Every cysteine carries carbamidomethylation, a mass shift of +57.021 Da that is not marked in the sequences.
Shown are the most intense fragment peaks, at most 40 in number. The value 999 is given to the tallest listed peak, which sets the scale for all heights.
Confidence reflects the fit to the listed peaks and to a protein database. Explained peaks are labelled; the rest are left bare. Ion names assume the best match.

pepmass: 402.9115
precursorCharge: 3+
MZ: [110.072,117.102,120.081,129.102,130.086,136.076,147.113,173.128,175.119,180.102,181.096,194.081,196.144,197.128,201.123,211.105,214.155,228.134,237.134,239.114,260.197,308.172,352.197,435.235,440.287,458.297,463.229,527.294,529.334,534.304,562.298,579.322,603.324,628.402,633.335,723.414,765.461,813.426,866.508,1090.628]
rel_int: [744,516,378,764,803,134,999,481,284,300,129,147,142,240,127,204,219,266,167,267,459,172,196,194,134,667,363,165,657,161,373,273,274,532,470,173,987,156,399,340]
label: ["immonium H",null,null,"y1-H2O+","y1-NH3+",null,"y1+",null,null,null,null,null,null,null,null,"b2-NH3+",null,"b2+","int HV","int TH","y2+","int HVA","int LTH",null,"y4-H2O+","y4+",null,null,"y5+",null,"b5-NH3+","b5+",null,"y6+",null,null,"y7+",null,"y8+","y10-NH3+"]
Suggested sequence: VQLTHVAPTLK
Estimated confidence: 0.99
Calculated mass: 1205.7132 Da; Error: -0.4 ppm; Matched intensity: 65%; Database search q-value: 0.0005

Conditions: Species listed for the study: Spodoptera frugiperda and Trichoplusia ni. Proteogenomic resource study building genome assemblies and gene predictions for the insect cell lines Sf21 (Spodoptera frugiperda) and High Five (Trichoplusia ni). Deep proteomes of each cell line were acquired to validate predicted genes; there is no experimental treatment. Recorded for this sample: strain: Sf21; material: cells; extract: tryptic peptides, high pH reversed-phase prefractionated; method: MaxQuant Andromeda peak list, HCD FTMS. The enzyme used for digestion was trypsin. The peak lists were processed by MaxQuant, which moves fragments of known charge to their 1+ m/z.